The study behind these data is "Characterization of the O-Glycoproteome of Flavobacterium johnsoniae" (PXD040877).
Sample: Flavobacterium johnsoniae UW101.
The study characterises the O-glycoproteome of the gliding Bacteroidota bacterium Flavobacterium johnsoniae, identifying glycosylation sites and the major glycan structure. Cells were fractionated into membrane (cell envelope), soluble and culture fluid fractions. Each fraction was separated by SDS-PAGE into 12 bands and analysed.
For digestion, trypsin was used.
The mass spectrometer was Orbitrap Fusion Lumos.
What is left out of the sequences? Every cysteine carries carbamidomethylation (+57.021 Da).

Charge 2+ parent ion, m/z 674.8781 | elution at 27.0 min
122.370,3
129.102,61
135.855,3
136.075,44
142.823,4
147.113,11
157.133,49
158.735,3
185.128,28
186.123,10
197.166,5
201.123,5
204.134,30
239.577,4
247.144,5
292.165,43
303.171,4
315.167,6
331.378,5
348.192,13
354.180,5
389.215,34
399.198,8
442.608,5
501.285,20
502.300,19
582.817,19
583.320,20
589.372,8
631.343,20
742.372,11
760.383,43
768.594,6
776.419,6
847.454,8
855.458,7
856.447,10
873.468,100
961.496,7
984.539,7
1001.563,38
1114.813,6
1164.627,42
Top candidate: AIYKLEEIGQGK (almost certain, 99%)
Molecular formula: C61H101N15O19 | Mass error: +1.4 ppm | Matched intensity: 89% | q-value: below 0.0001 | Protein match: Leucine--tRNA ligase (leuS, A5FMG2)
Matched peaks:
122.370,3 = none
129.102,61 = y1-18
135.855,3 = none
136.075,44 = imm. Y
142.823,4 = none
147.113,11 = y1
157.133,49 = a2
158.735,3 = none
185.128,28 = b2
186.123,10 = y2-18
197.166,5 = none
201.123,5 = none
204.134,30 = y2
239.577,4 = none
247.144,5 = none
292.165,43 = int. YK
303.171,4 = none
315.167,6 = y3-17
331.378,5 = none
348.192,13 = b3
354.180,5 = none
389.215,34 = y4
399.198,8 = none
442.608,5 = none
501.285,20 = y9^2
502.300,19 = y5
582.817,19 = y10^2
583.320,20 = y10^2 13C
589.372,8 = b5
631.343,20 = y6
742.372,11 = y7-18
760.383,43 = y7
768.594,6 = none
776.419,6 = none
847.454,8 = b7
855.458,7 = y8-18
856.447,10 = y8-17
873.468,100 = y8
961.496,7 = none
984.539,7 = y9-17
1001.563,38 = y9
1114.813,6 = none
1164.627,42 = y10